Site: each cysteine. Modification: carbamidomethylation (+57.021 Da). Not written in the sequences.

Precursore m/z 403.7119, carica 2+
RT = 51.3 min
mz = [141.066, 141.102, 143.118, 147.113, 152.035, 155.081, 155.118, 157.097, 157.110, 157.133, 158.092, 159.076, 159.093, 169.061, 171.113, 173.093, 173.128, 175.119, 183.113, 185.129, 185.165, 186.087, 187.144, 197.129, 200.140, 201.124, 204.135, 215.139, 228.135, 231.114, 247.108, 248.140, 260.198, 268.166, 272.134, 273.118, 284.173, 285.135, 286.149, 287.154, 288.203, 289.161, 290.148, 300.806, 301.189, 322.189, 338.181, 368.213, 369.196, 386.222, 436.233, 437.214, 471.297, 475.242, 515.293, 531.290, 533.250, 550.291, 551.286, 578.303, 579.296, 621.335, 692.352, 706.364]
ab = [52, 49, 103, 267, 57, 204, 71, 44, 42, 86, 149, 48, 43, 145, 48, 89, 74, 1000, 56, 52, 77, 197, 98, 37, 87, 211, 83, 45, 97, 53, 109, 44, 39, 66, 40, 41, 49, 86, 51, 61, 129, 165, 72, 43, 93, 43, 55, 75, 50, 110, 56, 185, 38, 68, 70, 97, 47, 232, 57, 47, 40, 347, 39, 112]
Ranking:
1. GQALFDR, probability 95%
PTMs: none | Elemental formula: C35H55N11O11 | Theoretical neutral mass: 805.4083 Da | Backbone bonds with an ion: 4 of 6 | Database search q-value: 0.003 | Precursor neutral mass: 805.409 Da
What each peak is: 175.119 -> y1 | 290.148 -> y2 | 437.214 -> y3 | 621.335 -> y5 | 186.087 -> b2 | 157.110 -> y1-H2O | 272.134 -> y2-H2O | 273.118 -> y2-NH3 | 169.061 -> b2-NH3 | 158.092 -> a2

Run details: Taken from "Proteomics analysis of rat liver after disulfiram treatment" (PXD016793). Biological source: Rattus norvegicus. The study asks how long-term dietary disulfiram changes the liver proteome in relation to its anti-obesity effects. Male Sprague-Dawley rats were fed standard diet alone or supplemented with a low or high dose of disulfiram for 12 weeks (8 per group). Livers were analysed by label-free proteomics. Liver homogenized in sodium deoxycholate buffer, reduced/alkylated (TCEP, chloroacetamide), trypsin digested, SDB-RPS StageTip cleanup; nanoLC C18 120 min gradient, Q Exactive HF-X DDA top20 HCD positive mode; MaxQuant LFQ. The sample: strain: Sprague-Dawley; material: liver; treatment: none (standard diet alone); dose: 0 mg/kg body weight; medium: standard diet; time: 12 weeks. For digestion, trypsin was used. Frag. method: HCD.